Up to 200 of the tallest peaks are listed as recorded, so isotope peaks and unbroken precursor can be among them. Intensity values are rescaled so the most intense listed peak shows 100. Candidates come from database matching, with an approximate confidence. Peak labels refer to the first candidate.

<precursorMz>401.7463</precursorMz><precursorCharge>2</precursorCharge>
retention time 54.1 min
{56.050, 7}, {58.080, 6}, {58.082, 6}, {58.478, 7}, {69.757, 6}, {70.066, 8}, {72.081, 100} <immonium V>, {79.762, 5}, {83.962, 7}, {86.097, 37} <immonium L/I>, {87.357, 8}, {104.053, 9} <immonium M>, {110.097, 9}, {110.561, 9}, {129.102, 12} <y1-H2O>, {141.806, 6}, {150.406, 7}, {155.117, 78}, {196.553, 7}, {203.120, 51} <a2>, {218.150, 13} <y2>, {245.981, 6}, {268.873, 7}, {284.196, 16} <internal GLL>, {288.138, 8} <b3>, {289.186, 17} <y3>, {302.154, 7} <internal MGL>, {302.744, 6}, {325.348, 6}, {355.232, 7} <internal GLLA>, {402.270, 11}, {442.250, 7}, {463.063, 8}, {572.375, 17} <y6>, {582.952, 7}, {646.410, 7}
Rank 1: VMGLLAAK (confidence 0.98)
Modifications: none; Elemental formula: C36H67N9O9S; Calculated mass: 801.4782 Da; Intensity explained: 55%; Neutral mass: 801.478 Da; Stretches of unproven order: V1-M2, A7-K8

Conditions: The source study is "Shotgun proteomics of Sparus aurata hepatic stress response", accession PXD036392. The analysed material came from Sparus aurata. Protease for the digest: trypsin. Acquisition instrument: Q Exactive.